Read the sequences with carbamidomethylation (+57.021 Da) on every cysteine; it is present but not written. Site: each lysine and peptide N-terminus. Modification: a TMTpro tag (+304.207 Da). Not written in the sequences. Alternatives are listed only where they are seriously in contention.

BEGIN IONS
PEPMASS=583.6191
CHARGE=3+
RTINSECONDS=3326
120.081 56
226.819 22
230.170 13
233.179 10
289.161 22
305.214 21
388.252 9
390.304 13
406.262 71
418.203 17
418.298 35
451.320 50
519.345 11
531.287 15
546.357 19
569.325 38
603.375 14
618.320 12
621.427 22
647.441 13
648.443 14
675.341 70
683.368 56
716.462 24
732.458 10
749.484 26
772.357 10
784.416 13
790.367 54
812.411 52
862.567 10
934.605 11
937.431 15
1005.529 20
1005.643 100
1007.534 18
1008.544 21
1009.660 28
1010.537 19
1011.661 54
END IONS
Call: TYNEFDGSLENR
Assignment confidence: firm, 99%
Precursor error: +1.0 ppm; Explained intensity: 47%; Bond coverage: 10 of 11; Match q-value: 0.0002; Source protein: Asparaginase (aspG, Q6MHB7); Residues: 20-31; Precursor neutral mass: 1747.835 Da; Order not fixed by the main ion series: N11-R12
Peaks accounted for:
immonium F: 120.08
y2: 289.16
tag ion: 305.21
b1: 406.26
y3: 418.20
y4: 531.29
b2: 569.33
y5: 618.32
y6: 675.34
b3: 683.37
y7-18: 772.36
a4: 784.42
y7: 790.37
b4: 812.41
y8: 937.43

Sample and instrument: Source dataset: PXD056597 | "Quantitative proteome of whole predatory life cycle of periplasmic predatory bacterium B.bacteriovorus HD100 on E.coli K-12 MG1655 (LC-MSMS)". The sample was obtained from Bdellovibrio bacteriovorus HD100. Conditions of this sample: strain: HD100 and K-12 MG1655; material: cell pellet; genotype: wild type; medium: Ca/HEPES buffer. Proteins were subjected to digestion with trypsin. Source instrument: Orbitrap Fusion Lumos.